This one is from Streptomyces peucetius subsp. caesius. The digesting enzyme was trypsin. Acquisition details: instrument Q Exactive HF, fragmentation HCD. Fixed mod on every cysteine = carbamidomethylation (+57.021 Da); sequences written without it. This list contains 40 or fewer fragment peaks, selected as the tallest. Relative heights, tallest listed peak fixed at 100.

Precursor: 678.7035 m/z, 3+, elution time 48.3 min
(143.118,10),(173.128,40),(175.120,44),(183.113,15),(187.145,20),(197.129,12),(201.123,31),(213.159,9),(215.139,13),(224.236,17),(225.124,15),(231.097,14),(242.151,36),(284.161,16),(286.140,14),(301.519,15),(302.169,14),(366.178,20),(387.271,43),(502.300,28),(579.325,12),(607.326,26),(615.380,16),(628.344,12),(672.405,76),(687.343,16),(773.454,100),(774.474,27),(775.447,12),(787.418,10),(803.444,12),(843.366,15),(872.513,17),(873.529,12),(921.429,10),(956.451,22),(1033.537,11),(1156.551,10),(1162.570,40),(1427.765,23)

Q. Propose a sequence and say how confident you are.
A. LQVEHPVTEEVTGIDLVR [99%]

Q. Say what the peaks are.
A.
| m/z | ion |
|---|---|
| 173.128 | int(VT-CO) |
| 175.120 | y1 |
| 183.113 | int(VT-H2O) |
| 197.129 | int(PV) |
| 201.123 | int(VT) |
| 213.159 | int(LV) |
| 225.124 | b2-NH3 |
| 231.097 | int(TE) |
| 242.151 | b2 |
| 286.140 | int(GID) |
| 366.178 | int(VEH) |
| 387.271 | y3 |
| 502.300 | y4 |
| 579.325 | a5 |
| 607.326 | b5 |
| 615.380 | y5 |
| 672.405 | y6 |
| 687.343 | b6-NH3 |
| 773.454 | y7 |
| 775.447 | a7 |
| 803.444 | b7 |
| 872.513 | y8 |
| 1033.537 | b9 |
| 1162.570 | b10 |
| 1427.765 | y13 |

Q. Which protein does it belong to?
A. biotin carboxylase (OGH68_23045, A0ABY6IAS3), residues 292 to 309.